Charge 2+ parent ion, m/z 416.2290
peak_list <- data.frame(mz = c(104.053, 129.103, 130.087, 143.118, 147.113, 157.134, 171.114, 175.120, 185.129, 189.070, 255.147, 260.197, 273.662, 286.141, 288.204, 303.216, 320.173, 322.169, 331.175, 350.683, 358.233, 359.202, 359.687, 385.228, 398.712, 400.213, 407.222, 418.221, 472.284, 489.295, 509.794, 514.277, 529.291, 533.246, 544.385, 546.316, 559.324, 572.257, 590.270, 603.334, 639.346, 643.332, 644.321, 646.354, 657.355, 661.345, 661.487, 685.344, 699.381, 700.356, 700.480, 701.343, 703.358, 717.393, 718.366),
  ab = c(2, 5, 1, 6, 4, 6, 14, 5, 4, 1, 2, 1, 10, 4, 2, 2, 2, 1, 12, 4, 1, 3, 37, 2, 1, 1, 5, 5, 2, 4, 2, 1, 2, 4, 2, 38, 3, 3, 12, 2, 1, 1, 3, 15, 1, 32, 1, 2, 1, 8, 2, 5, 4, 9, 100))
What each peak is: y1 = 147.11, y2 = 303.22, y3 = 489.30, y4 = 546.32, y4++ = 273.66, y5 = 661.35, y5++ = 331.18, y6 = 718.37, y6++ = 359.69, b2 = 171.11, b3 = 286.14, b6 = 685.34, y1-H2O = 129.10, y1-NH3 = 130.09, y4-NH3 = 529.29, y5-H2O = 643.33, y5-NH3 = 644.32, y5-H2O++ = 322.17, y6-H2O = 700.36, y6-NH3 = 701.34, y6-H2O++ = 350.68, a2 = 143.12, precursor-H2O++ = 407.22, internal-GWR = 400.21
Top candidate: LGDGWRK, high
Modified residues: none
Theoretical neutral mass: 830.4399 Da
Precursor mass error: +4.3 ppm
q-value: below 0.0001
Organism: Nitratidesulfovibrio vulgaris
Measured neutral mass: 830.443 Da
Residues the ladder does not order: none

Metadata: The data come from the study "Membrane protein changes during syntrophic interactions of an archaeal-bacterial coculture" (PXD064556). Organisms in this study: Nitratidesulfovibrio vulgaris str. Hildenborough and Methanococcus maripaludis S2. Sample conditions: material: whole cells; medium: CCMA medium, anaerobic, 37 °C; time: stationary phase. The proteins had been digested by trypsin. Data were collected with HCD fragmentation on Orbitrap Exploris 480.